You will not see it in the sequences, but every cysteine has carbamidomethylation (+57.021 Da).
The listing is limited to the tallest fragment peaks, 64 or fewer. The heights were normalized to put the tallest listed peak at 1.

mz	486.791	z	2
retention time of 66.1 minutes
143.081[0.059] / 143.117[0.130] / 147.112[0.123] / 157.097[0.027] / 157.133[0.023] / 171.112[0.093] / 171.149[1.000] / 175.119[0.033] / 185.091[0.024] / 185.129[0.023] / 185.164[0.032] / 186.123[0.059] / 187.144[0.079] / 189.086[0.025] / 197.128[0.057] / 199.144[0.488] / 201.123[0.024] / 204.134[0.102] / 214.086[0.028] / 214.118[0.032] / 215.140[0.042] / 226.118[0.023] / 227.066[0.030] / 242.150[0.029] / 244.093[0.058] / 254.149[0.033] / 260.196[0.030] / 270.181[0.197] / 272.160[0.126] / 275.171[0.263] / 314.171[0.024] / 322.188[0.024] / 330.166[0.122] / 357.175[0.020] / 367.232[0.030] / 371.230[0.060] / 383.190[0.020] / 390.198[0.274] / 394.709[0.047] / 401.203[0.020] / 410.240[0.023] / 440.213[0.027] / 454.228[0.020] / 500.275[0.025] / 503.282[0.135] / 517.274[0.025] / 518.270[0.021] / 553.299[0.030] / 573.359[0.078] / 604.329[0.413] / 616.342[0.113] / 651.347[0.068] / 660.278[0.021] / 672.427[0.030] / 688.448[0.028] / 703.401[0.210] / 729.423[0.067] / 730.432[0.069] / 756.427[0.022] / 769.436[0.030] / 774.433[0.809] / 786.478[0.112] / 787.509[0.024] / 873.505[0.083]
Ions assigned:
147.112: y1+ +K
204.134: y2+ +G
275.171: y3+ +A
390.198: y4+ +D
503.282: y5+ +I
604.329: y6+ +T
703.401: y7+ +V
774.433: y8+ +A
873.505: y9+ +V
199.144: b2+ +VV
270.181: b3+ +A
186.123: y2-H2O+
756.427: y8-H2O+
171.149: a2+
143.117: int(VA-CO)
171.112: int(VA)
187.144: int(TI-CO)
197.128: int(TI-H2O)
201.123: int(VT)
215.140: int(TI)
244.093: int(DAG)
254.149: int(AVT-H2O)
272.160: int(AVT)
330.166: int(TID)
357.175: int(IDAG)
371.230: int(VAVT)
401.203: int(TIDA)
Matches:
- VVAVTIDAGK: 99%
Calculated monoisotopic mass: 971.5651 Da | Explained intensity: 79% | Bond coverage: 9 of 9 | Taxon: Bdellovibrio bacteriovorus

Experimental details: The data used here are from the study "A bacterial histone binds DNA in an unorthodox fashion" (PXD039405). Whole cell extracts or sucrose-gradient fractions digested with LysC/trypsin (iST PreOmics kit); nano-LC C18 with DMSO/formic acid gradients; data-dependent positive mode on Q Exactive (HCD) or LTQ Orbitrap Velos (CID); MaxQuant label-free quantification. Experimental condition: organism: Bdellovibrio bacteriovorus; material: cells; extract: whole cell extract; method: Q Exactive, HCD, 120 min gradient. The proteins were cleaved with trypsin. Ion dissociation was performed by HCD.